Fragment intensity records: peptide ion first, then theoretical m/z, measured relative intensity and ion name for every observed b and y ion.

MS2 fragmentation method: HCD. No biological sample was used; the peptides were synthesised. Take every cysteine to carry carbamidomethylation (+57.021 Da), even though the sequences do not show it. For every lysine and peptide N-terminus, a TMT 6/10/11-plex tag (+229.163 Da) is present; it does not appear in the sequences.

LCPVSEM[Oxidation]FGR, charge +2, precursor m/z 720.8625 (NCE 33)
175.12 27 y1
232.14 10 y2
343.25 100 b1
379.21 8 y3
503.28 77 b2
526.24 10 y4
699.41 39 b4
742.32 6 y6
786.44 17 b5
915.48 44 b6
938.44 19 y8
1062.52 9 b7
1098.47 17 y9

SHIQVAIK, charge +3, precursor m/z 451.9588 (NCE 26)
227.63 3 b2^2
245.18 1 y2^2
284.18 5 b3^2
317.20 1 b1
348.21 100 b4^2
376.28 30 y1
394.27 2 y5^2
397.74 40 b5^2
433.26 27 b6^2
454.26 32 b2
489.36 35 y2
489.80 2 b7^2
560.40 50 y3
567.35 25 b3
659.47 29 y4
695.40 5 b4
787.52 4 y5
865.51 1 b6

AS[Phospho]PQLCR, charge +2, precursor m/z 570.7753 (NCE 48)
175.12 100 y1
301.21 64 b1
335.15 27 y2
448.23 14 y3
468.21 8 b2
576.29 6 y4
673.35 48 y5
693.32 7 b4

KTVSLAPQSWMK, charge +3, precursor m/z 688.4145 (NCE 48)
294.22 15 b1^2
344.74 51 b2^2
376.28 77 y1
394.28 62 b3^2
437.79 100 b4^2
494.33 25 b5^2
507.32 50 y2
529.85 12 b6^2
587.43 29 b1
688.48 17 b2
693.40 11 y3
780.43 16 y4
787.54 13 b3
874.58 20 b4
908.49 3 y5
987.66 6 b5
1005.54 2 y6
1058.70 3 b6

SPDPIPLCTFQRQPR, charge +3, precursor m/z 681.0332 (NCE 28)
175.12 4 y1
272.17 5 y2
317.20 22 b1
400.23 3 y3
466.76 2 y7^2
529.28 72 b3
626.33 6 b4
651.84 9 y10^2
684.39 9 y5
739.42 13 b5
756.91 100 y12^2
814.42 2 y13^2
821.43 1 b12^2
862.95 10 y14^2
885.46 1 b13^2
933.99 1 b14^2

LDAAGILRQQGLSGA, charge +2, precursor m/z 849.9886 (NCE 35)
234.11 9 y3
343.25 40 b1
458.28 100 b2
520.33 19 b8^2
529.32 24 b3
532.27 3 y6
584.36 5 b9^2
600.36 23 b4
657.38 30 b5
676.90 18 b11^2
733.44 26 b12^2
770.46 49 b6
776.95 16 b13^2
805.46 16 b14^2
816.43 8 y8
883.55 27 b7
929.52 12 y9
1039.65 4 b8
1042.60 5 y10
1099.62 18 y11
1170.66 19 y12
1241.70 65 y13
1356.72 31 y14

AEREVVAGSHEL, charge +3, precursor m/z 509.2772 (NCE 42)
132.10 13 y1
293.68 8 b3^2
301.21 5 b1
358.20 12 b4^2
398.20 4 y3
407.73 11 b5^2
430.25 7 b2
457.27 20 b6^2
492.79 23 b7^2
521.30 78 b8^2
564.81 100 b9^2
586.35 2 b3
613.29 2 y6
633.34 3 b10^2
814.46 2 b5
913.53 3 b6
984.57 1 b7
1041.59 7 b8
1128.62 6 b9

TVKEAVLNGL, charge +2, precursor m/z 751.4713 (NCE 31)
189.12 3 y2
303.17 6 y3
331.22 7 b1
416.25 3 y4
430.29 5 b2
494.32 44 b5^2
543.85 100 b6^2
600.39 87 b7^2
657.41 92 b8^2
685.92 45 b9^2
787.54 3 b3
916.59 4 b4
987.62 8 b5
1072.66 4 y8
1086.69 12 b6
1171.72 3 y9
1199.78 6 b7

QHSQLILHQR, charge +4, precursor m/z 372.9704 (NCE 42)
175.12 94 y1
220.62 29 y3^2
248.15 47 b2^2
291.66 43 b3^2
303.18 76 y2
355.69 68 b4^2
358.23 100 b1
412.23 8 b5^2
440.24 72 y3
495.29 40 b2
553.32 45 y4
582.32 28 b3
666.40 15 y5
710.38 14 b4
779.49 10 y6

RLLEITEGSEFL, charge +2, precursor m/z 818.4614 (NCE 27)
132.10 3 y1
279.17 24 y2
386.27 3 b1
408.21 2 y3
478.31 3 b6^2
542.83 21 b7^2
552.27 2 y5
571.34 5 b8^2
612.44 4 b3
614.86 11 b9^2
679.38 100 b10^2
681.31 2 y6
741.48 8 b4
752.91 95 b11^2
782.36 4 y7
854.57 8 b5
895.44 2 y8
955.61 3 b6
1084.66 5 b7
1141.68 3 b8
1228.71 4 b9
1357.75 14 b10

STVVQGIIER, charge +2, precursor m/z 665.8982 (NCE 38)
175.12 100 y1
304.16 10 y2
317.20 31 b1
417.25 9 y3
418.25 30 b2
517.32 55 b3
530.33 4 y4
587.35 16 y5
616.39 46 b4
715.41 13 y6
744.45 22 b5
801.47 81 b6
814.48 24 y7
913.55 15 y8
914.55 45 b7
1014.59 21 y9
1027.63 10 b8
1156.68 17 b9